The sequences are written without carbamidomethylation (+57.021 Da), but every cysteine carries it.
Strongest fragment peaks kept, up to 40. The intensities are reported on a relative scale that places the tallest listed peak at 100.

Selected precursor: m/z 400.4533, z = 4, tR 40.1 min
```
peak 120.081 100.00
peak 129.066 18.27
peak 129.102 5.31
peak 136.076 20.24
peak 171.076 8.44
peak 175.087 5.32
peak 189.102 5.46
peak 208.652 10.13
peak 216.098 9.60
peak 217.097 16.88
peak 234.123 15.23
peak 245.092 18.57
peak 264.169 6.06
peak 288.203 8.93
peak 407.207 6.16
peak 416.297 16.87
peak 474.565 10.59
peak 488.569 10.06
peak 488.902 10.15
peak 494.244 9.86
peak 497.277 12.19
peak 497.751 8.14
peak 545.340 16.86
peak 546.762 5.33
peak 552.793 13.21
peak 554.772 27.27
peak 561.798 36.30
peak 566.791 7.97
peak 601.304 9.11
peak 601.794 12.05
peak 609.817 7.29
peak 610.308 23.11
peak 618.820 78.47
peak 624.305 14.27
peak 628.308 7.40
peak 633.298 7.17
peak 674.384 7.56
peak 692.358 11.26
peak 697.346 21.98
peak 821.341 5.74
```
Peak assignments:
- y3, 416.297
- y3++, 208.652
- y4, 545.340
- y5, 674.384
- y7++, 497.277
- y8++, 561.798
- y9++, 618.820
- y10++, 692.358
- b2, 216.098
- y1-H2O, 129.102
- y4-H2O++, 264.169
- y8-H2O++, 552.793
- y9-H2O++, 609.817
- y9-NH3++, 610.308
- F immonium, 120.081
- Y immonium, 136.076
Suggested sequence: TNFNERYEELRK (confidence 0.99)
Elemental formula: C69H107N21O23
Precursor error: -0.5 ppm
Share of listed intensity explained: 58%
Bonds covered: 7 of 11
From protein: 60S ribosomal protein L7a (LOC113494564, A0A7E5VKL9)
Stretches of unproven order: T1-N2, R6-Y7, L10-K12

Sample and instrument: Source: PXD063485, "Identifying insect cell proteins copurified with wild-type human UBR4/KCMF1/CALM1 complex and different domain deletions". Derived from Trichoplusia ni. Sample details: strain: High Five cells; material: purified recombinant human UBR4/KCMF1/CALM1 complex with copurified insect proteins; extract: HisTrap affinity and size-exclusion purification. The peptides result from digestion with trypsin. Note that the data were acquired on Orbitrap Exploris 480 with HCD fragmentation.